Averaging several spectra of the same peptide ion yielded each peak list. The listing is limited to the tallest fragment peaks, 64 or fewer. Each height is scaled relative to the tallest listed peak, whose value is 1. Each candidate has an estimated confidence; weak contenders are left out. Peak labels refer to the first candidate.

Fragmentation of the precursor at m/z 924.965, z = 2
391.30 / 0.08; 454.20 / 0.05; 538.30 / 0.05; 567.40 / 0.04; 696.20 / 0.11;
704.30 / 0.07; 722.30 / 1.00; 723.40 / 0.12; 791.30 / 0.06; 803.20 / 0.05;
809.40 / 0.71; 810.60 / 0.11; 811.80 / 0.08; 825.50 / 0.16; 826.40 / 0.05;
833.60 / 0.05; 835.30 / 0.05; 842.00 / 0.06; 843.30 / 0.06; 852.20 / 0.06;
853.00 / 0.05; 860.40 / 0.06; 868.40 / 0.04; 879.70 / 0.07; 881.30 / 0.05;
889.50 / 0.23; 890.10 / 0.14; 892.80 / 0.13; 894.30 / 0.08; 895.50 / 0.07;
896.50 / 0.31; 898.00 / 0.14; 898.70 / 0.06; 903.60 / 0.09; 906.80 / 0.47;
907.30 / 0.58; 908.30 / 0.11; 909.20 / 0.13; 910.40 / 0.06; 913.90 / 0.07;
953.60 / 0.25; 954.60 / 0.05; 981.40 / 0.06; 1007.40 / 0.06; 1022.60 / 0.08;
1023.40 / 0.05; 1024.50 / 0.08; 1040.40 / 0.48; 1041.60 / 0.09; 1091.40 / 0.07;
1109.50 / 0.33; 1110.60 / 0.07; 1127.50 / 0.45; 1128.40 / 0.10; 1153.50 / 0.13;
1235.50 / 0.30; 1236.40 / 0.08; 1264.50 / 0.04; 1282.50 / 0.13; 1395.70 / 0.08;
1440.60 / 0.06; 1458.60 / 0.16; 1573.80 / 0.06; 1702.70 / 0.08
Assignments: 391.30 = y3+ +DEK; 538.30 = y4+ +F; 722.30 = y6+ +PS; 809.40 = y7+ +S; 896.50 = y8+ +S; 1024.50 = y9+ +Q; 1153.50 = y10+ +E; 1282.50 = y11+ +E; 1395.70 = y12+ +L; 868.40 = y15++ +IQV; 454.20 = b4+; 567.40 = b5+ +L; 696.20 = b6+ +E; 825.50 = b7+ +E; 953.60 = b8+ +Q; 1040.40 = b9+ +S; 1127.50 = b10+ +S; 1458.60 = b13+ +PSF; 1573.80 = b14+ +D; 1702.70 = b15+ +E; 704.30 = y6-H2O+; 791.30 = y7-H2O+; 1007.40 = y9-NH3+; 1264.50 = y11-H2O+; 1022.60 = b9-H2O+; 1109.50 = b10-H2O+; 1440.60 = b13-H2O+; 723.40 = y6+ M+1; 810.60 = y7+ M+1; 826.40 = b7+ M+1; 954.60 = b8+ M+1; 1041.60 = b9+ M+1; 1128.40 = b10+ M+1
Leading candidate: IIQVLEEQSSPSFDEK
Est. probability: 0.99
Modifications: none | Protein match: Meiotically up-regulated gene 157 protein (mug157, Q10449) | Taxon: Schizosaccharomyces pombe | Order not shown by the fragments: I2-V4, P11-S12

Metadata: Source species: Schizosaccharomyces pombe. Fragmentation: CID. The fragment scans are low resolution (about ±0.5 m/z).